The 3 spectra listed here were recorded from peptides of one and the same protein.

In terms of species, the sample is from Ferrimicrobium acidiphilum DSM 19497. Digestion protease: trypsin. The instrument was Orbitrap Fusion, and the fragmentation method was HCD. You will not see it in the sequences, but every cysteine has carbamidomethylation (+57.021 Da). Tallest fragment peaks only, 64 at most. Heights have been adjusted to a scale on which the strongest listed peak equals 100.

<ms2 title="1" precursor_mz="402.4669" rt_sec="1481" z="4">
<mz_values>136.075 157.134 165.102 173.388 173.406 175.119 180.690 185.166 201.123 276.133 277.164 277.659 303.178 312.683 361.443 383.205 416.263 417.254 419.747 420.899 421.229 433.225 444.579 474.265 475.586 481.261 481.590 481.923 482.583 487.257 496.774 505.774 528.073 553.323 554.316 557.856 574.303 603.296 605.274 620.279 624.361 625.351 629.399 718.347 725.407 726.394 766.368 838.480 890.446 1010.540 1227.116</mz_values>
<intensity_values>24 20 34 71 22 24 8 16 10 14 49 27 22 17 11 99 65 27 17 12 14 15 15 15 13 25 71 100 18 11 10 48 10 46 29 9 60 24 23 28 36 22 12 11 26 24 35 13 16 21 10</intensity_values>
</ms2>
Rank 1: FQAIHGDLTAHIQR
Assignment confidence: confident, 99%
Explained peaks: 175.119 is y1; 276.133 is b2; 277.164 is y4^2; 303.178 is y2; 312.683 is y5^2; 383.205 is y10^3; 416.263 is y3; 419.747 is y7^2; 420.899 is y11^3; 421.229 is y11^3 M+1; 444.579 is y12^3; 505.774 is y9^2; 553.323 is y4; 574.303 is y10^2; 624.361 is y5; 725.407 is y6; 1010.540 is y9

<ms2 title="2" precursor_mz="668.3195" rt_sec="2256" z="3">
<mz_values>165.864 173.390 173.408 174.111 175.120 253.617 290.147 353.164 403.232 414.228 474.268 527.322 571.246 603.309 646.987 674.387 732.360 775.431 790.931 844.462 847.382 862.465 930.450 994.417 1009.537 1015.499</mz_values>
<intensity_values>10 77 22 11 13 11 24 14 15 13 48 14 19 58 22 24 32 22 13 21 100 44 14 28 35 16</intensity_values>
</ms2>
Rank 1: KLGDLFTSFM(ox)DEEAIDR
Assignment confidence: confident, 99%
Explained peaks: 175.120 is y1; 290.147 is y2; 403.232 is y3; 414.228 is b4; 474.268 is y4; 527.322 is b5; 571.246 is y9^2; 603.309 is y5; 646.987 is parent-CH4SO^3; 674.387 is b6; 732.360 is y6; 775.431 is b7; 844.462 is b8-H2O; 847.382 is y7; 862.465 is b8; 994.417 is y8; 1009.537 is b9

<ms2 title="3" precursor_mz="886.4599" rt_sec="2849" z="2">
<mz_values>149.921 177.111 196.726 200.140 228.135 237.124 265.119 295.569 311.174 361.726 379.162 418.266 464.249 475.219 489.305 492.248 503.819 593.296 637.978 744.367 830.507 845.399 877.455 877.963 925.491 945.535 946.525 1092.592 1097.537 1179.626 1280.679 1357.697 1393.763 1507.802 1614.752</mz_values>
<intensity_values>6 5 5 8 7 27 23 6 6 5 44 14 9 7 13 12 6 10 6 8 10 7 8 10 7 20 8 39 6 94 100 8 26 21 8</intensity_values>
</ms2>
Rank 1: TYNLTSFDDLLATVAK
Assignment confidence: confident, 99%
Explained peaks: 200.140 is y2-H2O; 228.135 is internal NL; 237.124 is a2; 265.119 is b2; 379.162 is b3; 418.266 is y4; 464.249 is a4; 475.219 is b4-NH3; 489.305 is y5; 492.248 is b4; 593.296 is b5; 830.507 is y8; 877.455 is parent-H2O^2; 877.963 is parent-H2O^2 M+1; 945.535 is y9; 1092.592 is y10; 1179.626 is y11; 1280.679 is y12; 1393.763 is y13; 1507.802 is y14

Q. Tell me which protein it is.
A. Neutral endopeptidase (pepO, A0A0D8FS07).

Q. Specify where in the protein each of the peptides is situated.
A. KLGDLFTSFMDEEAIDR (75-91), FQAIHGDLTAHIQR (165-178), TYNLTSFDDLLATVAK (218-233).

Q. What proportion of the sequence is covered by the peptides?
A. Sequence coverage is 7% (47 of 655 residues).